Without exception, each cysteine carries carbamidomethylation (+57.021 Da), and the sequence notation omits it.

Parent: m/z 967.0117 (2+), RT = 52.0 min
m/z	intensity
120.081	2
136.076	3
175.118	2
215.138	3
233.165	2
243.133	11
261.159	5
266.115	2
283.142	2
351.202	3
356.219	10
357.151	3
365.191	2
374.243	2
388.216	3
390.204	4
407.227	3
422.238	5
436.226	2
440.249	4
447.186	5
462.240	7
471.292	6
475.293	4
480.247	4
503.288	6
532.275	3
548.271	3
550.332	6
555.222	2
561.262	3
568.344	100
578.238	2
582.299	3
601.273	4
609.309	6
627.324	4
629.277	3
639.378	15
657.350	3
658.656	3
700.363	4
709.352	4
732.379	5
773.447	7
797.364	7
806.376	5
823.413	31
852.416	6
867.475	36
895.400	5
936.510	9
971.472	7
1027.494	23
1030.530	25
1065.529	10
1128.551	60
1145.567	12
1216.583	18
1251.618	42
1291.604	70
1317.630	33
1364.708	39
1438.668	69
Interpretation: LELFLTADYPMAPPQVK (confident, 99%)
Modified residues: none | Elemental formula: C91H141N19O25S | Calculated monoisotopic mass: 1932.0067 Da | Mass error: +1.1 ppm | Cleavages seen: 12 of 16 | Precursor neutral mass: 1932.009 Da
Peaks accounted for: 568.344 [y5], 1128.551 [y10-NH3], 867.475 [y8], 1317.630 [y12], 1030.530 [y9], 1216.583 [y11], 639.378 [y6], 1145.567 [y10], 243.133 [b2], 356.219 [b3], 471.292 [y4], 503.288 [b4], 422.238 [internal PPQV], 261.159 [internal LF], 447.186 [internal ADYP], 390.204 [internal ELF], 475.293 [a4], 136.076 [imm. Y], 215.138 [a2], 374.243 [y3], 233.165 [internal LF-CO], 120.081 [imm. F]

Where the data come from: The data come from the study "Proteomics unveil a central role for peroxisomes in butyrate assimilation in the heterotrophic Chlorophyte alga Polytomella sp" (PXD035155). The sample under study is from Polytomella sp. SAG 198.80. Sample conditions: strain: SAG 198.80; material: cells; medium: HBP medium with butyrate (1 gC/L); time: exponential growth phase. Digestion of the proteins employed trypsin. The instrument in this experiment was Q Exactive HF.